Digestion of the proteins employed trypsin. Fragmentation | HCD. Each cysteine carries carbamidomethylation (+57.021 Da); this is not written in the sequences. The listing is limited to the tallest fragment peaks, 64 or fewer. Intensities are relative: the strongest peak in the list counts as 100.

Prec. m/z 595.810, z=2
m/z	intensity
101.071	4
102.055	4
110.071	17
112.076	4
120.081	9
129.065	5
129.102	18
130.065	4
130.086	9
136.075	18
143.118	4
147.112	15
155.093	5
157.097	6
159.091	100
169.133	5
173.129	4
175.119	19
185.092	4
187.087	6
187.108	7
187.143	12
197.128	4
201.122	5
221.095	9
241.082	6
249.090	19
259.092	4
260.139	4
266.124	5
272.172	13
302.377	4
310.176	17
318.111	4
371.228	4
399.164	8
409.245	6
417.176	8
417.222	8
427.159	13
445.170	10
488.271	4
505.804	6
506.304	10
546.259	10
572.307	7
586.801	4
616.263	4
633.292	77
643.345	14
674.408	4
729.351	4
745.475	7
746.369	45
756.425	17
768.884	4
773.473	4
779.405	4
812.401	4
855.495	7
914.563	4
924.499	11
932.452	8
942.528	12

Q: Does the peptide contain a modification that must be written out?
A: Yes, oxidation on M1.

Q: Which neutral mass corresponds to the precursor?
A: The value is 1189.605 Da, the product of (m/z − 1.00728) and 2.

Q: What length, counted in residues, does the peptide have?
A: A total of 10 residues.

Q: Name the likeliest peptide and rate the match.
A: M[+15.9949]TSVIAYVYK [0.99]

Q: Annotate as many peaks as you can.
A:
- b2, 249.090
- imm(Y), 136.075
- y1-H2O, 129.102
- y6, 756.425
- y2, 310.176
- y1, 147.112
- y5, 643.345
- y8, 942.528
- a2, 221.095
- y1-NH3, 130.086
- b4-H2O, 417.176
- y4, 572.307
- y7, 855.495
- y3, 409.245
- internal SVIA, 371.228
- b3-H2O, 318.111
- b2-CH4SO, 185.092
- prec-H2O(2+), 586.801

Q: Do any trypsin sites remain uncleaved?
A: No missed cleavages.

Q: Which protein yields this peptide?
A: Plexin-A4 (Plxna4, Q80UG2, Mus musculus), residues 431 to 440; number of other genes with the same peptide: 1.

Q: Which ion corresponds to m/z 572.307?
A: At m/z 572.307: y4, corresponding to the last 4 residues (YVYK), charge 1+.

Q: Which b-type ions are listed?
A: b2.